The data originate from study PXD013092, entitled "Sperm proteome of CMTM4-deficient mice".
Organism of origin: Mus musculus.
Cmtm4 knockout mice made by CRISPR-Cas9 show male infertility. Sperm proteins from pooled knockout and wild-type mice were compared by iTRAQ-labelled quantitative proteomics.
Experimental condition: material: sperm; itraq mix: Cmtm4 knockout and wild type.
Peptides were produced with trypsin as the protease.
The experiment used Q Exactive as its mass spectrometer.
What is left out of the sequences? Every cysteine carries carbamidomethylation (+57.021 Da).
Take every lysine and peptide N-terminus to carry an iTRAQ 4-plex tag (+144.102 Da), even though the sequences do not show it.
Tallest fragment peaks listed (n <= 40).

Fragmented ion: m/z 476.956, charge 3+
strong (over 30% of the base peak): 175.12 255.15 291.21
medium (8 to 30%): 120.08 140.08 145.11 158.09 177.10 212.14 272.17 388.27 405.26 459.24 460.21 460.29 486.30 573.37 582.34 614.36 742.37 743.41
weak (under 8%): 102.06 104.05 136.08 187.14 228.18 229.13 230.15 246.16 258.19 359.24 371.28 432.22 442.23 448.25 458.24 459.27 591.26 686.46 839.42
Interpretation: LIDQELITIAR - 99%
Molecular formula: C61[13C]3H113N16[15N]O19
Monoisotopic mass: 1427.8470 Da
Intensity explained: 35%
Bond coverage: 10 of 10
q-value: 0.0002
Species: Mus musculus
Precursor neutral mass: 1427.846 Da
Stretches of unproven order: none
Ions assigned: 175.12 is y1+, 460.29 is y4+, 573.37 is y5+, 486.30 is b3+, 743.41 is b5+, 158.09 is y1-NH3+, 145.11 is whole tag, 614.36 is b4+, 359.24 is y3+, 258.19 is b1+, 371.28 is b2+, 229.13 is y2-NH3+, 686.46 is y6+, 102.06 is immonium E, 246.16 is y2+